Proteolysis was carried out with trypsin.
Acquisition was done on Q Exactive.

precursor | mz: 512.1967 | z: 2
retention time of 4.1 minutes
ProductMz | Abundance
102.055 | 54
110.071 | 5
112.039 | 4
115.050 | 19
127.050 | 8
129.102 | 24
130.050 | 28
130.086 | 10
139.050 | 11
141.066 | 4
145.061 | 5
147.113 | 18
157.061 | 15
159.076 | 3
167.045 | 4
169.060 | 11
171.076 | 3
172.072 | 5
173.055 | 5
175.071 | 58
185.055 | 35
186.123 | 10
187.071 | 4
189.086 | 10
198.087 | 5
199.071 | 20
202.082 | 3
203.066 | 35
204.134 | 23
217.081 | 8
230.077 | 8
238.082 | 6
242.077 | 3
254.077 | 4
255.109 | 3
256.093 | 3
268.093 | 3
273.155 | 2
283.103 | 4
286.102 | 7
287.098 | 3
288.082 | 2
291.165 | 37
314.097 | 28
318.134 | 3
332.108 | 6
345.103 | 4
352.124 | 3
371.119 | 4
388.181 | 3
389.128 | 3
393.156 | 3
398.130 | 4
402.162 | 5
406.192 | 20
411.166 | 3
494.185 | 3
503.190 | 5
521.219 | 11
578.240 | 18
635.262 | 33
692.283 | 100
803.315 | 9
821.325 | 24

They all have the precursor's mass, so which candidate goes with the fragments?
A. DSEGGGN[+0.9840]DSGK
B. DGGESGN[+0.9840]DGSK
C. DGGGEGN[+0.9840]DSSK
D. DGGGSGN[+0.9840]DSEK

A fits best. Matched ions (b and y): 14 for A, 7 for B, 4 for C and 4 for D.

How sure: 99%
Ion assignments: 102.055 is imm(E), 115.050 is int. GG, 127.050 is int. SG-H2O, 129.102 is y1-H2O, 130.086 is y1-NH3, 145.061 is int. SG, 147.113 is y1, 159.076 is int. EG-CO, 169.060 is int. EG-H2O, 172.072 is int. GGG, 173.055 is int. GN[+0.9840], 175.071 is a2, 185.055 is b2-H2O, 186.123 is y2-H2O, 187.071 is int. EG, 189.086 is int. SE-CO, 199.071 is int. SE-H2O, 203.066 is b2, 204.134 is y2, 217.081 is int. SE, 230.077 is int. GGN[+0.9840], 273.155 is y3-H2O, 287.098 is int. GGGN[+0.9840], 288.082 is int. GN[+0.9840]D, 291.165 is y3, 314.097 is b3-H2O, 318.134 is y7++, 332.108 is b3, 345.103 is int. GGN[+0.9840]D, 371.119 is b4-H2O, 388.181 is y4-H2O, 389.128 is b4, 402.162 is y9-H2O++, 406.192 is y4, 411.166 is y9++, 503.190 is prec-H2O++, 521.219 is y5, 578.240 is y6, 635.262 is y7, 692.283 is y8, 803.315 is y9-H2O, 821.325 is y9